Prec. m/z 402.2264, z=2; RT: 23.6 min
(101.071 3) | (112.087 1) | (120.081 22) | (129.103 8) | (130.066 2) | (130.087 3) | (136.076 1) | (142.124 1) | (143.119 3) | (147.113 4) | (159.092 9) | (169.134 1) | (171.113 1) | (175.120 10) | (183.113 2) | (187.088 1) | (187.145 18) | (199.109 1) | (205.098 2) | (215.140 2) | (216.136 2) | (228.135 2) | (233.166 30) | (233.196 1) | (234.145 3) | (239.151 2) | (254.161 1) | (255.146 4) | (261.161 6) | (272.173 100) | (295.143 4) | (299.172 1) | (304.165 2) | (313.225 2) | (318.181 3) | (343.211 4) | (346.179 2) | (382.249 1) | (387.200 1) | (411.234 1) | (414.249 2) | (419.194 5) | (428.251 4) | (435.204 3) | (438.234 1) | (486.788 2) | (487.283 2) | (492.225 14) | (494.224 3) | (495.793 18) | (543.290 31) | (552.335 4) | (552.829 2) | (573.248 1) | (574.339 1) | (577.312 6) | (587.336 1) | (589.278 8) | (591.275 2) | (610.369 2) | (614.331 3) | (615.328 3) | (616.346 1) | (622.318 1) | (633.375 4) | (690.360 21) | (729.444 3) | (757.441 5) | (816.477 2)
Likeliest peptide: IFGVDPR - confident, 99%
Mods: none; Elemental formula: C37H58N10O10; Error: +5.6 ppm; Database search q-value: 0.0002; Protein's organism: Nitratidesulfovibrio vulgaris; Measured neutral mass: 802.438 Da
Peak assignments: R-NH3 immonium (112.087), F immonium (120.081), y1 (175.120), FG internal (205.098), a2 (233.166), y2-H2O (254.161), y2-NH3 (255.146), b2 (261.161), y2 (272.173), b3 (318.181), y3 (387.200), FGVD internal (419.194), y5 (543.290), y6 (690.360)
Likely also present: KALDWPGMER (3+, m/z 401.54): y2 (304.165), b3 (313.225), b4 (428.251), y3 (435.204), y4 (492.225), y5 (589.278), b5 (614.331)

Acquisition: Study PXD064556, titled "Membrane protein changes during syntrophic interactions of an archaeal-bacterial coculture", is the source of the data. Species listed for the study: Nitratidesulfovibrio vulgaris str. Hildenborough and Methanococcus maripaludis S2. Sample details: material: whole cells; medium: CCMA medium, anaerobic, 37 °C; time: stationary phase. Proteins were proteolysed with trypsin. The measurements used Orbitrap Exploris 480 as the mass spectrometer and HCD for fragmentation.